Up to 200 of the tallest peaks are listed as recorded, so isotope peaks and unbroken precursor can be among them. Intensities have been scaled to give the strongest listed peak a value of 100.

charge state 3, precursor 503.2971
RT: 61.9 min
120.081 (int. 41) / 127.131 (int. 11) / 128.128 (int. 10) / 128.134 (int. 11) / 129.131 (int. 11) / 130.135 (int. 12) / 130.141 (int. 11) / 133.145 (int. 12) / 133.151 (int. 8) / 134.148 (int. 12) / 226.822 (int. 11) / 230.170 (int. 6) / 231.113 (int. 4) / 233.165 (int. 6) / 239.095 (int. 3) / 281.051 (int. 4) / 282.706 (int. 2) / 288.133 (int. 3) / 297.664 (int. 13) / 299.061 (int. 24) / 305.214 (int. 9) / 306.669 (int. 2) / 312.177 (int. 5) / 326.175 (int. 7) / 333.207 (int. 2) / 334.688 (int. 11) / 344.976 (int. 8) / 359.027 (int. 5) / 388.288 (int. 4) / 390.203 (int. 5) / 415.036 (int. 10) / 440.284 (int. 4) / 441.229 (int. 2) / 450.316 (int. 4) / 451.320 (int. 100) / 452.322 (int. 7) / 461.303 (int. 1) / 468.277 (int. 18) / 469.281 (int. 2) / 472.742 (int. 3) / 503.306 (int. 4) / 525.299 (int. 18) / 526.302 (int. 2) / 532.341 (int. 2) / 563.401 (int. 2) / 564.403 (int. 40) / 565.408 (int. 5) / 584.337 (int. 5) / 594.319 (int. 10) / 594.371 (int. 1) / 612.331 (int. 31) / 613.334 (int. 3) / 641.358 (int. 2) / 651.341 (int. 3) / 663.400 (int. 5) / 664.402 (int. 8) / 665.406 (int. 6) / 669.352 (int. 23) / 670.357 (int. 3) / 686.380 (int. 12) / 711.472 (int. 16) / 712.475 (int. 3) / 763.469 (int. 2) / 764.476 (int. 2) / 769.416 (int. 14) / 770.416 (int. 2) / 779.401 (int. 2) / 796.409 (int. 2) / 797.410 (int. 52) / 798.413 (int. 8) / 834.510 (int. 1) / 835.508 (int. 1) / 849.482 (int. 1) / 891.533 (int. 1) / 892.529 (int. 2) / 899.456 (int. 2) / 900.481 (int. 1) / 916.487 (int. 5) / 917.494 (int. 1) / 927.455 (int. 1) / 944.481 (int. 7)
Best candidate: (tmtpro)-YGSGQFLK(tmtpro) (prob. 0.99)
Mods: a TMTpro tag on the N-terminus and a TMTpro tag on K8; Precursor error: +0.2 ppm; Backbone bonds with an ion: 7 of 7; Source protein: Stress response protein (yhbH, Q6MR69); Species: Bdellovibrio bacteriovorus; Order not shown by the fragments: none
What each peak is: {"451.320": "y1", "797.410": "b5", "120.081": "imm(F)", "564.403": "y2", "612.331": "b3", "669.352": "b4", "525.299": "b2", "468.277": "b1", "711.472": "y3", "769.416": "a5", "130.135": "reporter ion", "134.148": "reporter ion", "133.145": "reporter ion", "130.141": "reporter ion", "129.131": "reporter ion", "127.131": "reporter ion", "128.134": "reporter ion", "594.319": "b3-H2O", "128.128": "reporter ion", "305.214": "whole tag", "798.413": "b5 isotope", "133.151": "reporter ion", "452.322": "y1 isotope", "944.481": "b6", "584.337": "a3", "916.487": "a6", "565.408": "y2 isotope", "440.284": "a1", "613.334": "b3 isotope", "670.357": "b4 isotope", "651.341": "b4-H2O", "712.475": "y3 isotope", "770.416": "a5 isotope", "641.358": "a4", "282.706": "y2(2+)", "526.302": "b2 isotope", "779.401": "b5-H2O", "469.281": "b1 isotope", "927.455": "b6-NH3", "917.494": "a6 isotope"}

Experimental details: This sample is of Bdellovibrio bacteriovorus HD100 origin. Digestion was done with trypsin. The peptides were measured on Orbitrap Fusion Lumos.